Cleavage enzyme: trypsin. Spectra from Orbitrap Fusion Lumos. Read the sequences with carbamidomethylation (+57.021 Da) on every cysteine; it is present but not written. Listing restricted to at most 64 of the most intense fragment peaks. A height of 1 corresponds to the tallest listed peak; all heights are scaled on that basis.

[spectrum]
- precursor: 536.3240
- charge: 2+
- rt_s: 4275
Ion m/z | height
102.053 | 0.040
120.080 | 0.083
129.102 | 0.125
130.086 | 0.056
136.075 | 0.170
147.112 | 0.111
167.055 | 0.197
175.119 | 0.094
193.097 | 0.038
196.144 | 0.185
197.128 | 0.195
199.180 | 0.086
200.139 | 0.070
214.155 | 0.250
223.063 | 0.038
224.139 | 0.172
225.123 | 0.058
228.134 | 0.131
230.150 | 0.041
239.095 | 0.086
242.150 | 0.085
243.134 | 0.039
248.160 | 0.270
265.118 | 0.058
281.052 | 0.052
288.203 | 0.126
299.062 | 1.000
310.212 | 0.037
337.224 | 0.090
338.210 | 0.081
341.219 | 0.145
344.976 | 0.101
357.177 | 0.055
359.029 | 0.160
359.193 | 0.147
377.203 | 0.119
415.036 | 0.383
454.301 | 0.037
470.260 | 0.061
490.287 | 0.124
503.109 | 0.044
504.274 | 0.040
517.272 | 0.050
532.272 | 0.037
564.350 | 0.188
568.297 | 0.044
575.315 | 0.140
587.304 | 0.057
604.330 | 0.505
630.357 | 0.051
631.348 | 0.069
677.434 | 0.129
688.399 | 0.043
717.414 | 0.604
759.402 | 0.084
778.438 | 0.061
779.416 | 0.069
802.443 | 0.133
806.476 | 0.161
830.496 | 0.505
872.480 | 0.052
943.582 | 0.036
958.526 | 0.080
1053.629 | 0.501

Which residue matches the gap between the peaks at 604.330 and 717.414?
The interval measures 113.084 and matches leucine or isoleucine (L/I), residue mass 113.084.

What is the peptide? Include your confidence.
QLIINIETK, 99%

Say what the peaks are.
{"y1 +K": 147.112, "y2 +T": 248.160, "y3 +E": 377.203, "y4 +I": 490.287, "y5 +N": 604.330, "y6 +I": 717.414, "y7 +I": 830.496, "y8 +L": 943.582, "b2 +QL": 242.150, "y1-H2O": 129.102, "y1-NH3": 130.086, "y2-H2O": 230.150, "y3-H2O": 359.193, "y5-NH3": 587.304, "b2-H2O": 224.139, "b2-NH3": 225.123, "b3-H2O": 337.224, "b3-NH3": 338.210, "b5-H2O": 564.350, "b6-H2O": 677.434, "b7-H2O": 806.476, "a2": 214.155, "int(IN-CO)": 200.139, "int(IN)": 228.134, "int(IE)": 243.134, "int(IIN)": 341.219, "int(NIE)": 357.177, "int(LIIN)": 454.301, "int(INIE)": 470.260}

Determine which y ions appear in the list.
y1, y2, y3, y4, y5, y6, y7 and y8.

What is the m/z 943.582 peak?
Peak at m/z 943.582, assigned y8: the last 8 residues (LIINIETK), charge 1+.